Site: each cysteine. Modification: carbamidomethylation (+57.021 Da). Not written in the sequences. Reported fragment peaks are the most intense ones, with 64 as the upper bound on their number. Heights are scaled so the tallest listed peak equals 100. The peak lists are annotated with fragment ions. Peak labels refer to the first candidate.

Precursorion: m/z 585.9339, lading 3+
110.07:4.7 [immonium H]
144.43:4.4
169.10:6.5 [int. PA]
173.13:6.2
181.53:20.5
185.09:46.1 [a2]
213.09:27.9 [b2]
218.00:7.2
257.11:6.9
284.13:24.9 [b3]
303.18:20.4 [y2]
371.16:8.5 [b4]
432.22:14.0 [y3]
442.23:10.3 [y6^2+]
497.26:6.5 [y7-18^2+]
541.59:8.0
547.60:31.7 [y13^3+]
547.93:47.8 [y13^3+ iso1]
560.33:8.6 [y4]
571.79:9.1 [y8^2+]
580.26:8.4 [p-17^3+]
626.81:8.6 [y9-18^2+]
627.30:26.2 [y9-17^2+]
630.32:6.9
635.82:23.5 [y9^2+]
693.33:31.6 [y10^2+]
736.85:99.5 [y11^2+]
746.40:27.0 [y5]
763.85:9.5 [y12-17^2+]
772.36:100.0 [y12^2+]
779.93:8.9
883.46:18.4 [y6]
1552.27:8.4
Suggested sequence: DPASDQMQHWKEQR, 0.99
Modified residues: none
Calculated monoisotopic mass: 1754.7795 Da
Matched intensity: 89%
Bonds covered: 11 of 13
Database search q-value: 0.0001
Neutral mass: 1754.780 Da

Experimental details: The specimen is from Homo sapiens. The study asks whether N-terminal cysteine proteins are acetylated by NatA or oxidised by the oxygen-sensing enzyme ADO. Here, FLAG-tagged JunB was immunoprecipitated from ADO knockout HAP1 cells treated with control siRNA or siRNA against NAA10 or NAA20, with two biological replicates each. The JunB N-terminal acetylation status was then determined by LC-MS/MS. Sample conditions: strain: HAP1; material: cells; genotype: ADO knockout, transfected with JUNB-FLAG plasmid; health: chronic myelogenous leukemia derived cell line; treatment: non-targeting control siRNA; dose: 25 nM siRNA; medium: IMDM; extract: JUNB-FLAG immunoprecipitation (Flag-Trap), Arg-C digest. Mass spectrometer: Orbitrap Eclipse. Fragmentation method: HCD.